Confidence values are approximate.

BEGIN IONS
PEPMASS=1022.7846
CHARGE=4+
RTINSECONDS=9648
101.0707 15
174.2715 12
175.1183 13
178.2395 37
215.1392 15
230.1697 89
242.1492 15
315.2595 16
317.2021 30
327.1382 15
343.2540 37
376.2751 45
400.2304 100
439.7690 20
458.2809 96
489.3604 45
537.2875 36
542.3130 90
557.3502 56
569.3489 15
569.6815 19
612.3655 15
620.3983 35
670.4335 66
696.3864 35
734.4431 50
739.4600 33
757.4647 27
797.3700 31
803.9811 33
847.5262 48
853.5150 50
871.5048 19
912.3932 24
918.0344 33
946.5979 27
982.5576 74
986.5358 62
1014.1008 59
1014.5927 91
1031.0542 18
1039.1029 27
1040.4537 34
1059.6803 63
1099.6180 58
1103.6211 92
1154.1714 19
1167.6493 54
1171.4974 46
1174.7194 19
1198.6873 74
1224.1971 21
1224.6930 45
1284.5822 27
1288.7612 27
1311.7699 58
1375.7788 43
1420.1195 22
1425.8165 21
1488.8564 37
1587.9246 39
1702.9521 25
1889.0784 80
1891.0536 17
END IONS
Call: [TMT6plex]-SPGAPGPLTLK[TMT6plex]EVEELEQLTQQLMQDMEHPQR
Probability correct: 99%
Other candidates: n/a
Calculated monoisotopic mass: 4087.1124 Da | Precursor error: -0.8 ppm | Share of listed intensity explained: 40% | Bond coverage: 20 of 31 | Protein match: Zyxin (ZYX, A0ABI7YCF8) | Location: 685-716 | Observed mass: 4087.109 Da
Ion assignments:
mz,ion
175.1183,y(1)
400.2304,y(3)
537.2875,y(4)
797.3700,y(6)
912.3932,y(7)
1040.4537,y(8)
1171.4974,y(9)
1284.5822,y(10)
317.2021,b(1)
542.3130,b(4)
696.3864,b(6)
739.4600,b(11)(2+)
803.9811,b(12)(2+)
853.5150,b(13)(2+)
918.0344,b(14)(2+)
982.5576,b(15)(2+)
1039.1029,b(16)(2+)
1103.6211,b(17)(2+)
1167.6493,b(18)(2+)
1224.1971,b(19)(2+)
101.0707,immonium Q
230.1697,intact tag
1224.6930,b(19)(2+) isotope

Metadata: The analysed material came from Felis catus. Recorded for this sample: material: kidney medulla. Cleaved with trypsin. Acquisition instrument: Orbitrap Fusion Lumos.